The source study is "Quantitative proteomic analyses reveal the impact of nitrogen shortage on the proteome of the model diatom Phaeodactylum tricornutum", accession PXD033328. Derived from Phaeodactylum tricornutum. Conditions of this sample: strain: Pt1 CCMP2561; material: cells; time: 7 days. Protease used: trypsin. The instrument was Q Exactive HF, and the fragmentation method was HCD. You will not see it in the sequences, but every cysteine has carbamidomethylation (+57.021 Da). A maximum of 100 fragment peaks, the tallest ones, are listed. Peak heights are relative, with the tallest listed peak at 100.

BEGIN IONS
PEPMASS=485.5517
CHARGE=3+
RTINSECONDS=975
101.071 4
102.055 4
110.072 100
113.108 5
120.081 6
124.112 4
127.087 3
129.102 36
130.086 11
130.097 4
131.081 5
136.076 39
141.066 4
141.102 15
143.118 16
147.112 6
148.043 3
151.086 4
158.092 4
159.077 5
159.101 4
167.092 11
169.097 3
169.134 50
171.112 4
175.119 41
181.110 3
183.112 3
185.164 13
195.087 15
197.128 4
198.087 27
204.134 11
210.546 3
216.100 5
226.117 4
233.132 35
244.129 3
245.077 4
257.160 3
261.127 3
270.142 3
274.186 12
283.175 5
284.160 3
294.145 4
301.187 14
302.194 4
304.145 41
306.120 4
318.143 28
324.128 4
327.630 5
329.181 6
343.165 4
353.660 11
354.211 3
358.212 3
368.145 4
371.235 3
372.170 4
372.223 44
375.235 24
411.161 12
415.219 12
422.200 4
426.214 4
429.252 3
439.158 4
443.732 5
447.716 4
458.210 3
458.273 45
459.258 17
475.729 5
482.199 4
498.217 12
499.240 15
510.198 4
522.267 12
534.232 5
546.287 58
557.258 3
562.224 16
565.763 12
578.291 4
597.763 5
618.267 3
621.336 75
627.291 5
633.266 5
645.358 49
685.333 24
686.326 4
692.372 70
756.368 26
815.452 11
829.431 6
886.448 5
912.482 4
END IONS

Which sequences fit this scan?
1. M(+15.99)LDEGHAYM(+15.99)TVR (high, 99%)

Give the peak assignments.
m/z 102.06: E immonium
m/z 110.07: H immonium
m/z 136.08: Y immonium
m/z 158.09: y1-NH3+
m/z 175.12: y1+
m/z 197.13: b2-CH4SO+
m/z 233.13: a2+
m/z 257.16: y2-NH3+
m/z 261.13: b2+
m/z 274.19: y2+
m/z 306.12: internal EGH-H2O
m/z 324.13: internal EGH
m/z 343.17: y5++
m/z 358.21: y3-NH3+
m/z 375.24: y3+
m/z 439.16: internal DEGH
m/z 443.73: y8-CH4SO++
m/z 458.27: y4-CH4SO+
m/z 475.73: y8++
m/z 498.22: b5-CH4SO+
m/z 522.27: y4+
m/z 562.22: b5+
m/z 565.76: y10-CH4SO++
m/z 597.76: y10++
m/z 621.34: y5-CH4SO+
m/z 685.33: y5+
m/z 692.37: y6-CH4SO+
m/z 756.37: y6+
m/z 829.43: y7-CH4SO+
m/z 886.45: y8-CH4SO+

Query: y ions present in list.
y1, y2, y3, y4, y5, y6, y8 and y10.

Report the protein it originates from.
Uncharacterized protein (PHATRDRAFT_48686, B7G7D1), residues 57 to 68.

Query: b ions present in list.
b2 and b5.